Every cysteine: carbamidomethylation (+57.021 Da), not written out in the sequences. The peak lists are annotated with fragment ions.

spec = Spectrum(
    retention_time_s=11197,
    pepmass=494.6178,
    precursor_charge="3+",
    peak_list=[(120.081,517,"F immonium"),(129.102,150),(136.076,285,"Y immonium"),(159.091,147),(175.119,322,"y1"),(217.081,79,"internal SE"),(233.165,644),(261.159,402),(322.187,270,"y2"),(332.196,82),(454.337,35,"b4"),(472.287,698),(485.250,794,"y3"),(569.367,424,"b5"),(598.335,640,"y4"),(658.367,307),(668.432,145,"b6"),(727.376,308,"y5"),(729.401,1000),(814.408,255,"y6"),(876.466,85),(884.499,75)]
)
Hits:
  KLLVDVSELYFR (prob. 0.99)
Modified residues: none
Monoisotopic mass: 1480.8290 Da
Precursor mass error: +1.8 ppm
Bond coverage: 8 of 11
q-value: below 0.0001
Stretches of unproven order: K1-V4
Likely also present: LFAWPSLR, charge 2, m/z 495.28; its peaks: 261.159 -> b2, 332.196 -> b3, 472.287 -> y4, 658.367 -> y5, 729.401 -> y6, 876.466 -> y7

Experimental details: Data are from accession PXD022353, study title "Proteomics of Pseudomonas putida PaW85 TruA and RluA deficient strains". Species sampled: Pseudomonas putida KT2440. Conditions of this sample: strain: PaW85 (KT2440 isogenic); material: whole cells; genotype: wild type; medium: M9 glucose + casamino acids; time: mid-log phase. Peptides were produced with trypsin as the protease. Acquisition instrument: LTQ Orbitrap XL.